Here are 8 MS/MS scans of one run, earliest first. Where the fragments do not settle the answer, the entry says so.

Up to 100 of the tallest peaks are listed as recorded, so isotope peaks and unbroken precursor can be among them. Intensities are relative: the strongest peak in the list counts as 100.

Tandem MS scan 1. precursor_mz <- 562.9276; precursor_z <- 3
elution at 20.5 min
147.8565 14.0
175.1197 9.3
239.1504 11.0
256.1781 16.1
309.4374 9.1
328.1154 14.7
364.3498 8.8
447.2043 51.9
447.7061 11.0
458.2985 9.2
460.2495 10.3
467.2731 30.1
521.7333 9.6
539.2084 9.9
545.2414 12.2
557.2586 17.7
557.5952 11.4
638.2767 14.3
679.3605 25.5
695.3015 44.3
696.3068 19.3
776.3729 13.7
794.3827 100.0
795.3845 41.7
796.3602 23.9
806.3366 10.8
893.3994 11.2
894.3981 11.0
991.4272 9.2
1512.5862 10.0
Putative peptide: VRPNPDDPTGNAM(+15.99)MR
Conf.: 0.50
Runners-up: VRPNPDDPTGNAMM(+15.99)R [0.50]
These differ only in where the modification sits.
Marked peaks for the leading candidate:
175.1197	y1
239.1504	b2-NH3
256.1781	b2
328.1154	int(PDD)
447.2043	y8^2
447.7061	y8^2 13C
467.2731	b4
539.2084	int(PNPDD)
557.2586	precursor-NH3^3
557.5952	precursor-NH3^3 13C
638.2767	y5
679.3605	b6
695.3015	y6
696.3068	y6 13C
776.3729	b7-H2O
794.3827	b7
795.3845	b7 13C
893.3994	y8
894.3981	y8 13C

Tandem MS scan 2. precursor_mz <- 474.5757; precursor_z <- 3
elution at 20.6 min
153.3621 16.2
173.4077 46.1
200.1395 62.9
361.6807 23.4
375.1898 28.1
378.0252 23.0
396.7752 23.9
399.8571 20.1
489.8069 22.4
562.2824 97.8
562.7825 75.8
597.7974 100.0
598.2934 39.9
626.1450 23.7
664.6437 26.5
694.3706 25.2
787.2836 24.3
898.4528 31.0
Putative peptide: NIAPQAAHEEVSR
Conf.: 0.80
Runners-up: something unlisted [0.20]
Marked peaks:
200.1395	a2
375.1898	y10^3
562.2824	y10^2
562.7825	y10^2 13C
597.7974	y11^2
598.2934	y11^2 13C
898.4528	y8

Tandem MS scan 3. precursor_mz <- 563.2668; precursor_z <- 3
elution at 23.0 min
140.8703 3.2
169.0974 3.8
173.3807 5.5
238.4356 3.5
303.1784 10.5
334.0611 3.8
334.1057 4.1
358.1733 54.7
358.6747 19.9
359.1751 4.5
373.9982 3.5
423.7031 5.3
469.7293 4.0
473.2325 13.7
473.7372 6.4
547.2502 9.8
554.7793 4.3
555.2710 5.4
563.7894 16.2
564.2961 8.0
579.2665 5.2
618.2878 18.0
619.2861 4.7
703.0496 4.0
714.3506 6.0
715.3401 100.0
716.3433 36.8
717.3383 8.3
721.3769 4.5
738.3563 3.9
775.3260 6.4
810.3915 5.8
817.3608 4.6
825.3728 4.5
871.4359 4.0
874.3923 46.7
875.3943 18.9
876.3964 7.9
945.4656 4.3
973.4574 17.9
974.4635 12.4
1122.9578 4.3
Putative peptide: VC(+57.02)HSLGYGVPAEN(+0.98)QR
Conf.: 0.80
Runners-up: VC(+57.02)HSLGYGVPAENQ(+0.98)R [0.05]
These differ only in where the modification sits.
Marked peaks for the leading candidate:
169.0974	int(PA)
303.1784	y2
358.1733	y6^2
358.6747	y6^2 13C
359.1751	y6^2 13C2
547.2502	y4
618.2878	y5
619.2861	y5 13C
715.3401	y6
716.3433	y6 13C
871.4359	y8
874.3923	b8
875.3943	b8 13C
876.3964	b8 13C2
945.4656	a9
973.4574	b9
974.4635	b9 13C

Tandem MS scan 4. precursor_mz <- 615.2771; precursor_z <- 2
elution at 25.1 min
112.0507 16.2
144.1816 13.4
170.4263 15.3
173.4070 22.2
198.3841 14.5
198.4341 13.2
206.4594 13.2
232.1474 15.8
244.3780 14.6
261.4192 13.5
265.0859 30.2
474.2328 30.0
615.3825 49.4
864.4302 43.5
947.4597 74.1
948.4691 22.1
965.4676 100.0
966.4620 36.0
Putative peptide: IGEVHEGAATMD
Conf.: 0.60
Runners-up: something unlisted [0.40]
Marked peaks:
265.0859	y2
474.2328	b10-H2O^2
864.4302	b9
947.4597	b10-H2O
948.4691	b10-H2O 13C
965.4676	b10

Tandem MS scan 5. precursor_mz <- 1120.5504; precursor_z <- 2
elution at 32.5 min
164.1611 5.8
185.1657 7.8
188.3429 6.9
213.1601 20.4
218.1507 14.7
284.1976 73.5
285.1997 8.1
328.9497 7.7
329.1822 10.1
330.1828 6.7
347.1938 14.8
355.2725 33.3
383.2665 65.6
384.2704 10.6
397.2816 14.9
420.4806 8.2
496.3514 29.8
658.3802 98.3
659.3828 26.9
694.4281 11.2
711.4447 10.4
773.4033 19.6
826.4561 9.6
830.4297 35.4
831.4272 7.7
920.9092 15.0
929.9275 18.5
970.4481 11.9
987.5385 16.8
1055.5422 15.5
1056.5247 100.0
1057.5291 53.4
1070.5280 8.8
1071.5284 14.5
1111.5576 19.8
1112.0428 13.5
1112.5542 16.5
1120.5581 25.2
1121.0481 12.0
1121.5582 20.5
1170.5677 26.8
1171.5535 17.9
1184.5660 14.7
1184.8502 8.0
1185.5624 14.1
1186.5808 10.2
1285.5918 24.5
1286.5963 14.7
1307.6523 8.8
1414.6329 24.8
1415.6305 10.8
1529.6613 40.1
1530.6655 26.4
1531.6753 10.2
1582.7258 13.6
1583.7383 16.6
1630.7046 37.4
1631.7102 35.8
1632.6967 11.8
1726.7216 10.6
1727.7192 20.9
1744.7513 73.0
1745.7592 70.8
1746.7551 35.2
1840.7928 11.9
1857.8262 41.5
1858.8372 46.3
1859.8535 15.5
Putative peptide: VLAVINTDEDNPQ(+0.98)GDPTLEAK
Conf.: 0.90
Runners-up: VLAVINTDEDN(+0.98)PQGDPTLEAK [0.05]
These differ only in where the modification sits.
Marked peaks for the leading candidate:
185.1657	a2
213.1601	b2
218.1507	y2
284.1976	b3
285.1997	b3 13C
329.1822	y3-H2O
347.1938	y3
355.2725	a4
383.2665	b4
384.2704	b4 13C
397.2816	int(LAVI)
496.3514	b5
658.3802	y6
659.3828	y6 13C
711.4447	b7
773.4033	y7
830.4297	y8
831.4272	y8 13C
920.9092	y17-NH3^2
970.4481	y18-NH3^2
1056.5247	y10
1057.5291	y10 13C
1070.5280	b10
1111.5576	precursor-H2O^2
1112.0428	precursor-NH3^2
1112.5542	precursor-NH3^2 13C
1120.5581	precursor^2
1170.5677	y11
1184.5660	b11
1185.5624	b11 13C
1285.5918	y12
1286.5963	y12 13C
1414.6329	y13
1415.6305	y13 13C
1529.6613	y14
1530.6655	y14 13C
1531.6753	y14 13C2
1582.7258	b15
1583.7383	b15 13C
1630.7046	y15
1631.7102	y15 13C
1726.7216	y16-H2O
1727.7192	y16-NH3
1744.7513	y16
1745.7592	y16 13C
1746.7551	y16 13C2
1840.7928	y17-NH3
1857.8262	y17
1858.8372	y17 13C
1859.8535	y17 13C2

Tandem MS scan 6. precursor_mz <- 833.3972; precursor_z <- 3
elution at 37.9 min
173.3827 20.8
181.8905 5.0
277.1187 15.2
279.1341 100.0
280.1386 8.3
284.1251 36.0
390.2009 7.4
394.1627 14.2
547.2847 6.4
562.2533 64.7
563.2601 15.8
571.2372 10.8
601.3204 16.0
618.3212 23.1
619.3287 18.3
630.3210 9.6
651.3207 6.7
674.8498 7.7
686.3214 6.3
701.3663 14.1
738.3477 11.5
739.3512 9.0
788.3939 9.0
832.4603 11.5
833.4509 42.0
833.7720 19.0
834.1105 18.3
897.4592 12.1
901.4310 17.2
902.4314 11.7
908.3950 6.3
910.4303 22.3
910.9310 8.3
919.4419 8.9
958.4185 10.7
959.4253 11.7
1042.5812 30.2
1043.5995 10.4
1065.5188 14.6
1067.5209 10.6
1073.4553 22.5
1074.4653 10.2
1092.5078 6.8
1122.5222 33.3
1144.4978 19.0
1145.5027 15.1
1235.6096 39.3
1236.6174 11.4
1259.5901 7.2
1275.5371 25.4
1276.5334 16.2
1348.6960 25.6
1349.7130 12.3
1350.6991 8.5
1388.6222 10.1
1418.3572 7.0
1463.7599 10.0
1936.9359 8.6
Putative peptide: KAIMDAASGGYGLIDGTDTVPADPY
Conf.: 0.90
Runners-up: none close
Marked peaks:
279.1341	y2
280.1386	y2 13C
284.1251	int(PAD)
394.1627	y3
562.2533	y5
563.2601	y5 13C
630.3210	b6
674.8498	b14^2
701.3663	b7
788.3939	b8
910.4303	b19-H2O^2
910.9310	b19-H2O^2 13C
919.4419	b19^2
1065.5188	b11
1122.5222	b12
1235.6096	b13
1236.6174	b13 13C
1348.6960	b14
1936.9359	b20

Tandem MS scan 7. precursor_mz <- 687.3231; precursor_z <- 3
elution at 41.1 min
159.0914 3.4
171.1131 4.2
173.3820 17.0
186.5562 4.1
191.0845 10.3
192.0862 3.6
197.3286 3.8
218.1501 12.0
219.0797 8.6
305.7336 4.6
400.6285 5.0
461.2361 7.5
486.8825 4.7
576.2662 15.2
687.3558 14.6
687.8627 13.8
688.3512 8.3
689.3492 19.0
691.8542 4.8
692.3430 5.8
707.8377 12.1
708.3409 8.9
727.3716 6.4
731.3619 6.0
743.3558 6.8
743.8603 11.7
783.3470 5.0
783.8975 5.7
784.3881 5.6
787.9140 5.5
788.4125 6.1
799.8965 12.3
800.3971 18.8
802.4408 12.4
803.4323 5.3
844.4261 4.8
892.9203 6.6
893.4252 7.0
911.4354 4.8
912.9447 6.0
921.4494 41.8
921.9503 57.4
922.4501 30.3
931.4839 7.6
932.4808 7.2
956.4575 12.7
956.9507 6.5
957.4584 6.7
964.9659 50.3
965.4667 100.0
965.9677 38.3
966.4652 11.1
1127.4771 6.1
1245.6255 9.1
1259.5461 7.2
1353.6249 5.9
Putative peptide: MSGWLAHW(+31.99)QELLDQDAK
Conf.: 0.80
Runners-up: something unlisted [0.20]
Marked peaks:
159.0914	imm. W
191.0845	a2
192.0862	a2 13C
218.1501	y2
219.0797	b2
461.2361	y4
576.2662	y5
689.3492	y6
707.8377	y11^2
708.3409	y11^2 13C
743.3558	y12^2
743.8603	y12^2 13C
799.8965	y13^2
800.3971	y13^2 13C
802.4408	y7
912.9447	y15-NH3^2
921.4494	y15^2
921.9503	y15^2 13C
922.4501	y15^2 13C2
931.4839	y8
932.4808	y8 13C
956.4575	y16-NH3^2
956.9507	y16-NH3^2 13C
957.4584	y16-NH3^2 13C2
964.9659	y16^2
965.4667	y16^2 13C
965.9677	y16^2 13C2
966.4652	y16^2 13C3
1353.6249	b11-H2O

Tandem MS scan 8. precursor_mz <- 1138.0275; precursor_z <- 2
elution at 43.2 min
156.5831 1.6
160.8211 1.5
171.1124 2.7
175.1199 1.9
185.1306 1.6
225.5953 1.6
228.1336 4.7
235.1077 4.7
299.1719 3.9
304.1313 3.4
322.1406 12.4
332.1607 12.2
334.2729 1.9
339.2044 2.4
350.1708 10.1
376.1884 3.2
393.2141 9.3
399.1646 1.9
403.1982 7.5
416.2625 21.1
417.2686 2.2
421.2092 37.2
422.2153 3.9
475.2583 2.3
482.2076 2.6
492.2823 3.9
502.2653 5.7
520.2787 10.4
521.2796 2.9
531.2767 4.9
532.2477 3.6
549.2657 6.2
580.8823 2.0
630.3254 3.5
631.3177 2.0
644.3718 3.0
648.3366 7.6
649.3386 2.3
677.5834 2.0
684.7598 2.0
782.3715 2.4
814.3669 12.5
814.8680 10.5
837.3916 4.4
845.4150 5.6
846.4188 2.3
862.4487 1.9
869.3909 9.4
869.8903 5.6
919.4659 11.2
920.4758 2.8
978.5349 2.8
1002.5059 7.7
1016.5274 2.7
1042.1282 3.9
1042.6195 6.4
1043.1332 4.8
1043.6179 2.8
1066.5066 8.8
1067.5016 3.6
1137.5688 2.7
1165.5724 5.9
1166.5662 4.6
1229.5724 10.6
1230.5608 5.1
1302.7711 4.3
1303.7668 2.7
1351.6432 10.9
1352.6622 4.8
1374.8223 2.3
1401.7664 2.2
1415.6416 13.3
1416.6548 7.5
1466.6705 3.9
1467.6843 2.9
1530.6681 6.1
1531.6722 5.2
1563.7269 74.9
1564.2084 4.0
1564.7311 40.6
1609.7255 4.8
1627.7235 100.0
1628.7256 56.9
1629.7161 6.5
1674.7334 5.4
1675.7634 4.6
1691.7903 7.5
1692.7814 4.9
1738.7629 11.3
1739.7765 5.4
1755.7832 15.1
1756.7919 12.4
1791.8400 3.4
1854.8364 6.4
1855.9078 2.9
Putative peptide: VSYAVQPDWYM(+15.99)GW(+31.99)LDGALR
Conf.: 0.90
Runners-up: none close
Marked peaks:
171.1124	int(AV)
175.1199	y1
185.1306	int(AL)
228.1336	int(VQ)
235.1077	int(YA)
299.1719	int(AVQ)
304.1313	int(SYA-H2O)
322.1406	int(SYA)
332.1607	b3-H2O
350.1708	b3
393.2141	a4
399.1646	int(PDW)
403.1982	b4-H2O
416.2625	y4
417.2686	y4 13C
421.2092	b4
422.2153	b4 13C
492.2823	a5
502.2653	b5-H2O
520.2787	b5
521.2796	b5 13C
630.3254	b6-H2O
631.3177	b6-NH3
644.3718	y6
648.3366	b6
649.3386	b6 13C
782.3715	y13-CH4SO^2
814.3669	y13^2
814.8680	y13^2 13C
845.4150	y7-NH3
846.4188	y7-NH3 13C
862.4487	y7
869.3909	y14-H2O^2
869.8903	y14-H2O^2 13C
919.4659	y8
920.4758	y8 13C
1002.5059	y9-CH4SO
1066.5066	y9
1067.5016	y9 13C
1165.5724	y10-CH4SO
1166.5662	y10-CH4SO 13C
1229.5724	y10
1351.6432	y11-CH4SO
1415.6416	y11
1416.6548	y11 13C
1466.6705	y12-CH4SO
1467.6843	y12-CH4SO 13C
1530.6681	y12
1531.6722	y12 13C
1563.7269	y13-CH4SO
1564.7311	y13-CH4SO 13C
1609.7255	y13-H2O
1627.7235	y13
1628.7256	y13 13C
1629.7161	y13 13C2
1691.7903	y14-CH4SO
1692.7814	y14-CH4SO 13C
1738.7629	y14-NH3
1739.7765	y14-NH3 13C
1755.7832	y14
1756.7919	y14 13C
1854.8364	y15

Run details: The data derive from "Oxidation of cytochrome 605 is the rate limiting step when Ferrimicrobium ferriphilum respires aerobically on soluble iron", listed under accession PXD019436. Sample source (organism): Ferrimicrobium acidiphilum DSM 19497. The study asks which respiratory proteins let the acidophilic actinobacterium Ferrimicrobium acidiphilum oxidise extracellular ferrous iron, combining in situ absorbance kinetics on intact cells with genomic and proteomic analysis. For the proteome, a single cell pellet was digested and fractionated offline into 12 fractions, each analysed by LC-MS/MS. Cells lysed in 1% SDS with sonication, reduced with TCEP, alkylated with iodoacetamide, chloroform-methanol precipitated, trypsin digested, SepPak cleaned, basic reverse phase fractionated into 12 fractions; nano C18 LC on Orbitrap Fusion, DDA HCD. Recorded for this sample: strain: DSM 19497; material: cells. Proteolysis: trypsin. Run on Orbitrap Fusion, fragmented with HCD.